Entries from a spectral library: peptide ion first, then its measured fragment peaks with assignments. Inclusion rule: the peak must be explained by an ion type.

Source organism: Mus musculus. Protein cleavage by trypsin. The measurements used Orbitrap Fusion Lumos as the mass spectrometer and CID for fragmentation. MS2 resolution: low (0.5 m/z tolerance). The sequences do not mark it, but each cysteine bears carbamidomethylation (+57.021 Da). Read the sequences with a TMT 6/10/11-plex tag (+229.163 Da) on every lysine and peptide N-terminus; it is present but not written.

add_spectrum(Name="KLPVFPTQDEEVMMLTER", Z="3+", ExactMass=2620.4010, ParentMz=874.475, mz_array=[448.68, 518.29, 522.26, 587.37, 621.58, 649.28, 700.46, 743.41, 780.37, 781.28, 807.32, 862.48, 896.40, 921.81, 987.09, 1008.33, 1043.69, 1044.56, 1137.43, 1138.33, 1252.43, 1380.59, 1578.79, 1579.93], intensity_array=[90.8, 28.2, 100.0, 28.5, 42.6, 26.7, 36.5, 55.9, 35.2, 16.2, 22.4, 24.9, 29.1, 39.8, 17.8, 16.7, 65.0, 51.3, 32.7, 20.7, 26.8, 16.8, 37.7, 43.7], assignment=["b4^2", "y4", "b5^2", "b1", "b7^2", "y5", "b2", "b9^2", "y6", "y6 isotope", "b10^2", "y7-17", "b4", "b12^2", "b13^2", "y8", "b5", "b5 isotope", "y9", "y9 isotope", "y10", "y11", "y13", "y13 isotope"])
Posterior probability: 99%